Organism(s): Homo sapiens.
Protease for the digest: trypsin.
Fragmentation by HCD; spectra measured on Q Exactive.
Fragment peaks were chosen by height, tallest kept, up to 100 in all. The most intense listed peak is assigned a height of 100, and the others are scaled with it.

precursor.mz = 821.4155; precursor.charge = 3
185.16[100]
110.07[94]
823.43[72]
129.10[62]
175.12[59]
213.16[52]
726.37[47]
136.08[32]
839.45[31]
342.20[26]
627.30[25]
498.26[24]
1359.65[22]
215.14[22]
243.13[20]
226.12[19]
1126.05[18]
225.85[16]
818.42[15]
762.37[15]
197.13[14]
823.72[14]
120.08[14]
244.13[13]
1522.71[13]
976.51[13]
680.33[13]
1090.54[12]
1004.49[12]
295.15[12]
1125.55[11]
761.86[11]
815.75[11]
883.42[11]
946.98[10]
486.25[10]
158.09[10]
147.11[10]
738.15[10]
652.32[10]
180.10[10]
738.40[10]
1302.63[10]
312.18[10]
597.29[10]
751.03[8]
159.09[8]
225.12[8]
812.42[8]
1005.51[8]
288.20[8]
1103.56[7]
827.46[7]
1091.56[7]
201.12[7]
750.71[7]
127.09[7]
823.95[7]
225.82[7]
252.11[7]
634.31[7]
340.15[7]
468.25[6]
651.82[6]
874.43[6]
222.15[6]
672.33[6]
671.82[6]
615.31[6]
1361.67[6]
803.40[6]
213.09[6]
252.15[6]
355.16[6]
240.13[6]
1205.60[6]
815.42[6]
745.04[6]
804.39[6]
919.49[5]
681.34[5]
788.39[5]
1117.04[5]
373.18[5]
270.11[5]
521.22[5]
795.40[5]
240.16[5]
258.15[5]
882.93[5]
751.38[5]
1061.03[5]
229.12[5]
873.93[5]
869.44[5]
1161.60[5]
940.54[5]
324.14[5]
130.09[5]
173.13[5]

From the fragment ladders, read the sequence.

The neutral mass is 2461.225 Da for the 3+ precursor at m/z 821.4155.

Reading the y ions from the C-terminus, with water plus a proton (19.018) as the start:
y1 175.12: +156.10 = R
y2 312.18: +137.06 = H
y3 498.26: +186.08 = W
y4 627.30: +129.04 = E
y5 726.37: +99.07 = V
y6 839.45: +113.08 = L/I
y7 976.51: +137.06 = H
y8 1090.54: +114.03 = N
y10 1302.63: +212.09 = a gap consistent with D + P
y11 1359.65: +57.02 = G
y12 1522.71: +163.06 = Y
Mass difference, last y ion to MH+: 939.52 = an unassigned stretch

b ions in order from the N-terminus, measured from a proton (1.007):
b2 213.16: +212.15 = a gap consistent with L/I + V
b3 342.20: +129.04 = E
b 827.46: +485.26 = an unassigned stretch
b 940.54: +113.08 = L/I

Together the steps give <212.15>E<485.26>LYG<212.09>NHLVEWHR, with each open stretch written as its mass. Each L may be isoleucine.

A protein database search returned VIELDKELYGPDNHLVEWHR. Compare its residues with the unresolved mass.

212.15: VI, 212.152 by calculation
485.26: LDKE, 485.249 by calculation
212.09: PD, 212.080 by calculation
Whole peptide: calculated 2461.239 Da, measured 2461.225.

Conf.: very strong
Peaks accounted for:
y1 175.12
y2 312.18
y3 498.26
y4 627.30
y5 726.37
y6 839.45
y7 976.51
y8 1090.54
y9 1205.60
y10 1302.63
y10(2+) 651.82
y11 1359.65
y11(2+) 680.33
y12 1522.71
y12(2+) 761.86
y13(2+) 818.42
y14(2+) 882.93
y15(2+) 946.98
y16(2+) 1004.49
y17(2+) 1061.03
y18(2+) 1125.55
y18(3+) 750.71
b2 213.16
b3 342.20
b7 827.46
b8 940.54
y1-17 158.09
y2-17 295.15
y11-17(2+) 671.82
y18-17(2+) 1117.04
b14-18(2+) 803.40
a2 185.16
parent-18(3+) 815.42
parent-17(3+) 815.75
int(LD-28) 201.12
int(PD) 213.09
int(IE-28) 215.14
int(IE-18) 225.12
int(LD) 229.12
int(KE-18) 240.13
int(IE) 243.13
int(DK) 244.13
int(NH) 252.11
int(KE) 258.15
int(GPD) 270.11
int(WH) 324.14
int(ELDK) 486.25
immonium H 110.07
immonium Y 136.08
immonium W 159.09
y10(2+)+i 652.32
y11-17(2+)+i 672.33
y12(2+)+i 762.37
y18(2+)+i 1126.05